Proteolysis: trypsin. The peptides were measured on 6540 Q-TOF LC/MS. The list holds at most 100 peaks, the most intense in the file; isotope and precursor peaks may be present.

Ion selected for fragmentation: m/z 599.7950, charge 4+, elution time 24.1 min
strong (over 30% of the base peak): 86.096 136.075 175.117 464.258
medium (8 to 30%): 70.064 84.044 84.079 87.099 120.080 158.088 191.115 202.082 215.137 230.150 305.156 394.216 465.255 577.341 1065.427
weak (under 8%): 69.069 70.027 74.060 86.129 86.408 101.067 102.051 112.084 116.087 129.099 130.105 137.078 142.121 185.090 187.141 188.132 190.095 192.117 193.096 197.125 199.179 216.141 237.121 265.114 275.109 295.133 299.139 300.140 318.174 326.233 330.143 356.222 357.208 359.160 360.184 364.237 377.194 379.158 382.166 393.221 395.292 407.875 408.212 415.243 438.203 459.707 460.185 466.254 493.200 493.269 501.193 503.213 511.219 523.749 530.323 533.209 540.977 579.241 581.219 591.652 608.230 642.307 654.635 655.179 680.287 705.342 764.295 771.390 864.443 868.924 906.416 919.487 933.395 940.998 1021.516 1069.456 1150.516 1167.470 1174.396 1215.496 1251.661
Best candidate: LTYYTPDYETKDTDILAAFR - good, 85%
Molecular formula: C110H162N24O36; Theoretical neutral mass: 2395.1584 Da; Explained intensity: 52%; Cleavages seen: 7 of 19; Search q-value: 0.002; Source protein: Ribulose bisphosphate carboxylase large chain (rbcL, A0A6H0EIT5); Precursor neutral mass: 2395.151 Da
Assignments:
175.117 y(1)+
393.221 y(3)+
464.258 y(4)+
577.341 y(5)+
1021.516 y(9)+
215.137 b(2)+
642.307 b(5)+
305.156 y(2)-NH3+
868.924 y(15)-H2O++
197.125 b(2)-H2O+
187.141 a(2)+
230.150 int(TK)
237.121 int(TY-CO)
265.114 int(TY)
70.064 Imm-P
74.060 Imm-T
84.044 Imm-E-H2O
84.079 Imm-K-NH3
86.096 Imm-L/I
112.084 Imm-R-NH3
120.080 Imm-F
136.075 Imm-Y
87.099 Imm-L/I isotope
137.078 Imm-Y isotope
216.141 b(2)+ isotope